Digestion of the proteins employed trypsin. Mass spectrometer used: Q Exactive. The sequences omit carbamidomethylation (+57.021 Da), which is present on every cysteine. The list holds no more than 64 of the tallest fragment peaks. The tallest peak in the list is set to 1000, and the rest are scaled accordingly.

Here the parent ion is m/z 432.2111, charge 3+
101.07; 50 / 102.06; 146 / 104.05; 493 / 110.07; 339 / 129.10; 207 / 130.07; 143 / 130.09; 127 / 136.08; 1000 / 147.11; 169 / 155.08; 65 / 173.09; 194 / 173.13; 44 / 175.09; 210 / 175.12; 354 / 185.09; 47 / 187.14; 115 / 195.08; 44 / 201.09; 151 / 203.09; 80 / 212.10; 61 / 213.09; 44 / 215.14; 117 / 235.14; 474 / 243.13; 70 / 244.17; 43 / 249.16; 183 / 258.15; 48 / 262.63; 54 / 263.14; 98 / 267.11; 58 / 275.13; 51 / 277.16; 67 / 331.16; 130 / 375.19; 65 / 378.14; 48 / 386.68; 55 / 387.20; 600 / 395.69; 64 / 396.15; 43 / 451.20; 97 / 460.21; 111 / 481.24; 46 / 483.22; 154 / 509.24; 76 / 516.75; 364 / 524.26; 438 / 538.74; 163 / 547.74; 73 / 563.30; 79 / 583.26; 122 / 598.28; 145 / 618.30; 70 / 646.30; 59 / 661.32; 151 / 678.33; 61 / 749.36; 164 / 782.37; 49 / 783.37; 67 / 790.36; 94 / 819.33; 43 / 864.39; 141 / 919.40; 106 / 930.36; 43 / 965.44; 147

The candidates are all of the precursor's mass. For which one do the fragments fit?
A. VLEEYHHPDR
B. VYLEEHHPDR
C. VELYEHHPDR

It's B: VYLEEHHPDR.

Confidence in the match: confident, 99%
Peak annotations: imm E (102.06), imm H (110.07), imm Y (136.08), y1 (175.12), internal PD-CO (185.09), internal PD (213.09), internal LE-CO (215.14), a2 (235.14), internal LE (243.13), internal YL-CO (249.16), y4^2 (262.63), b2 (263.14), internal EH (267.11), internal HH (275.13), internal YL (277.16), y5^2 (331.16), internal EEH-H2O (378.14), y6-H2O^2 (386.68), y3 (387.20), y6^2 (395.69), internal EEH (396.15), y7-H2O^2 (451.20), y7^2 (460.21), internal LEEH (509.24), y8^2 (516.75), y4 (524.26), y9^2 (598.28), y5 (661.32), y6 (790.36), y7 (919.40)
Apparently also in the isolation window: MAETDADRMEK (3+, m/z 432.86): y1 (147.11), b2 (203.09), y4 (563.30), y5 (678.33), y6 (749.36), y7 (864.39), y8 (965.44)